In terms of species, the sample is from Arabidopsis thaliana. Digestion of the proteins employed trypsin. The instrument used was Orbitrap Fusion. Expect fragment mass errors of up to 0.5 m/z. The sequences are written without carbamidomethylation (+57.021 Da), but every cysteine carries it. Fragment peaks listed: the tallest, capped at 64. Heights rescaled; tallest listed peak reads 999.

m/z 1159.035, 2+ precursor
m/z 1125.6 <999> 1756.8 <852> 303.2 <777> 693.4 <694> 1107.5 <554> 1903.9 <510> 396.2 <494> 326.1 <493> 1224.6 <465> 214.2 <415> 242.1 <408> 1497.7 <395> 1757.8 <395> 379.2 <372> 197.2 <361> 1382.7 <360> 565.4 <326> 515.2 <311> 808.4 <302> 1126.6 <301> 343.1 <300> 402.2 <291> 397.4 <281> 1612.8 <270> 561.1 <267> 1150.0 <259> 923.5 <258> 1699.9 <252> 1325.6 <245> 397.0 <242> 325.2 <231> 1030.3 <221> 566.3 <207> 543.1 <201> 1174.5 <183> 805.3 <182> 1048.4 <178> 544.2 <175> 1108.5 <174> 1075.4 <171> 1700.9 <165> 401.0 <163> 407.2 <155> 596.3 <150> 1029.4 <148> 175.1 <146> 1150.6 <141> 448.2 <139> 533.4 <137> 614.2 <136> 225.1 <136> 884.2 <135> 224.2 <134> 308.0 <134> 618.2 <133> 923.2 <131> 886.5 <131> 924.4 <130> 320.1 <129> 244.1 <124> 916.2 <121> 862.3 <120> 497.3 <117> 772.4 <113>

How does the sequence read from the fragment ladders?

Precursor: m/z 1159.035; charge: 2+; neutral mass: 2316.055 Da.

y ions read from the C-terminal end; the starting point is water plus a proton (19.018):
y(n) 303.2: +284.2 = possibly F + H, or H + M(+15.99), or K/Q + R (order not shown)
y(n) 402.2: +99.0 = V
y(n) 565.4: +163.2 = Y
y(n) 693.4: +128.0 = possibly K/Q, or A + G (order not shown)
y(n) 808.4: +115.0 = D
y(n) 923.5: +115.1 = D
y(n) 1125.6: +202.1 = possibly A + M, or D + S, or T + T (order not shown)
y(n) 1224.6: +99.0 = V
y(n) 1325.6: +101.0 = T
y(n) 1382.7: +57.1 = G
y(n) 1497.7: +115.0 = D
y(n) 1612.8: +115.1 = D
y(n) 1699.9: +87.1 = S
y(n) 1756.8: +56.9 = G
y(n) 1903.9: +147.1 = F
Intact peptide (MH+) less the final y ion: 413.2 = residues left unassigned

b ions, from the N-terminus, starting at a proton (1.007):
b2 242.1: +241.1 = possibly K/Q + L/I (order not shown)
b3 343.1: +101.0 = T
b5 561.1: +218.0 = possibly A + F, or A + M(+15.99), or M + S (order not shown)
b6 618.2: +57.1 = G

From b 343.1, y 1903.9 and the neutral mass: 71.1 = A

From these steps alone: <gap 241.1>TAFGSDDGTV<gap 202.1>DD<gap 128.0>YV<gap 284.2>.

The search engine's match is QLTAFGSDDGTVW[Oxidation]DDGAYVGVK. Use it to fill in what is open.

241.1 = QL (calculated 241.143)
202.1 = W[Oxidation] (calculated 202.074)
128.0 = GA (calculated 128.059)
284.2 = GVK (calculated 284.185)
Peptide mass: 2316.055 Da (calculated).

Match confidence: 90%
Ion assignments: 303.2: y3; 402.2: y4; 565.4: y5; 693.4: y7; 808.4: y8; 923.5: y9; 1125.6: y10; 1224.6: y11; 1325.6: y12; 1382.7: y13; 1497.7: y14; 1612.8: y15; 1699.9: y16; 1756.8: y17; 1903.9: y18; 242.1: b2; 343.1: b3; 561.1: b5; 618.2: b6; 1029.4: y20-18^2; 224.2: b2-18; 225.1: b2-17; 325.2: b3-18; 326.1: b3-17; 396.2: b4-18; 543.1: b5-18; 1075.4: b11-18; 1174.5: b12-18; 214.2: a2; 533.4: a5; 1150.0: precursor-18^2; 924.4: y9+i; 1126.6: y10+i; 1700.9: y16+i; 1757.8: y17+i